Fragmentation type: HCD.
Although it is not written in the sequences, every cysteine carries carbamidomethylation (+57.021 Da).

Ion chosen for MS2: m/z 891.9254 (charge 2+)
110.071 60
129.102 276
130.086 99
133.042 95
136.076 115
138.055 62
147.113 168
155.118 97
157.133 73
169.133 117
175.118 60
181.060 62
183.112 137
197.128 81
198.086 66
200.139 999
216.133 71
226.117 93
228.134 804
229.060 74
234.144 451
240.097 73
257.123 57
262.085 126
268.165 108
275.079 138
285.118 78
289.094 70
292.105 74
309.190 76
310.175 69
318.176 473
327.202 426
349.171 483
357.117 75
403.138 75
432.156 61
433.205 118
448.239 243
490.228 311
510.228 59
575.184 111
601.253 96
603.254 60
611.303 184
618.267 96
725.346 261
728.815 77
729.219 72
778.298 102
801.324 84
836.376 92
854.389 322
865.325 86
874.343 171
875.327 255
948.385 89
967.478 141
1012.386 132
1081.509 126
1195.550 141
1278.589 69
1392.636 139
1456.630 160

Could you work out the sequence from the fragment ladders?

Precursor neutral mass is 1781.836 Da (m/z 891.9254, charge state 2+).

y ions read from the C-terminal end; the starting point is water plus a proton (19.018):
y1 147.113: +128.095 = K
y2 234.144: +87.031 = S
y3 349.171: +115.027 = D
y4 448.239: +99.068 = V
y5 611.303: +163.064 = Y
y6 725.346: +114.043 = N
y7 854.389: +129.043 = E
y8 967.478: +113.089 = L/I
y9 1081.509: +114.031 = N
y10 1195.550: +114.041 = N
y12 1456.630: +261.080 = a mass that would fit C(+57.02) + T, or M(+15.99) + N
MH+ minus the last y ion: 326.21 = an unassigned stretch

b ladder, starting at 1.007 for a proton, read from the N-terminus:
b2 228.134: +227.127 = a mass that would fit A + R, or L/I + N, or Q + V
b3 327.202: +99.068 = V

What the steps support is <227.127>V<261.080>NNLENYVDSK; they leave the rest open. Mass does not tell L from I, so L stands for either.

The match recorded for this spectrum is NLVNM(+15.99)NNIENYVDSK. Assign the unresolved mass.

- NL: calculated 227.127, observed 227.127
- NM(+15.99): calculated 261.078, observed 261.080
Peptide mass: 1781.825 Da (calculated).

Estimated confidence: very likely
Ions assigned: 200.139 -> a2, 228.134 -> b2, 349.171 -> y3, 234.144 -> y2, 327.202 -> b3, 854.389 -> y7, 129.102 -> y1-H2O, 725.346 -> y6, 448.239 -> y4, 611.303 -> y5, 147.113 -> y1, 1456.630 -> y12, 967.478 -> y8, 1195.550 -> y10, 1392.636 -> y12-CH4SO, 1081.509 -> y9, 262.085 -> internal-NM(+15.99), 136.076 -> Y immonium, 130.086 -> y1-NH3, 836.376 -> y7-H2O, 728.815 -> y12++, 309.190 -> b3-H2O, 216.133 -> y2-H2O, 310.175 -> b3-NH3, 1278.589 -> y11-CH4SO